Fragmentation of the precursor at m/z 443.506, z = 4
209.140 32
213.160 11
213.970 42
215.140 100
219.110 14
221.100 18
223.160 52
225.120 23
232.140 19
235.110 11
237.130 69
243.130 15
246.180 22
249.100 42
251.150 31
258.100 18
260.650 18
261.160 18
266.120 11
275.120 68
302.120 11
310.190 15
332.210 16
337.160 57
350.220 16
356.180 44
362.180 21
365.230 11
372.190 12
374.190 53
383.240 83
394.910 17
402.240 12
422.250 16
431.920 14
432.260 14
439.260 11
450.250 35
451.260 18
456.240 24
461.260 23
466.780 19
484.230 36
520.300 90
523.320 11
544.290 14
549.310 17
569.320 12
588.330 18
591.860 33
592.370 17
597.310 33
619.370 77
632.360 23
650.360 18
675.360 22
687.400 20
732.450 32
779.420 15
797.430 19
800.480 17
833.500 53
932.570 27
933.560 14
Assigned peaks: y2 +VK 246.180 | y3 +H 383.240 | y4 +H 520.300 | y4²⁺ 260.650 | y5 +V 619.370 | y5²⁺ 310.190 | y6 +I 732.450 | y7 +T 833.500 | y8 +V 932.570 | y8²⁺ 466.780 | y9²⁺ +I 523.320 | y10²⁺ +H 591.860 | y10³⁺ 394.910 | b2 +EL 243.130 | y3-H2O 365.230 | b2-H2O 225.120 | b3-H2O 372.190 | a2 215.140 | int(AQH) 337.160 | int(HIV) 350.220 | int(FAQH) 484.230
Candidate: ELFAQHIVTIVHHVK
Assignment confidence: 99%
Other possibilities: none found
Mods: none
Bonds covered: 10 of 14
Observed mass: 1769.995 Da
Peptide ends: one end was not made by the enzyme
Order taken from the database: E1-L2, F3-Q5, V14-K15

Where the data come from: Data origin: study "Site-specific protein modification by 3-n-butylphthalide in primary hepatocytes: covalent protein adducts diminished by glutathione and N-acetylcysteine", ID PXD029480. The sample originates from Rattus norvegicus. Protease used: trypsin. The data come from Q Exactive HF-X.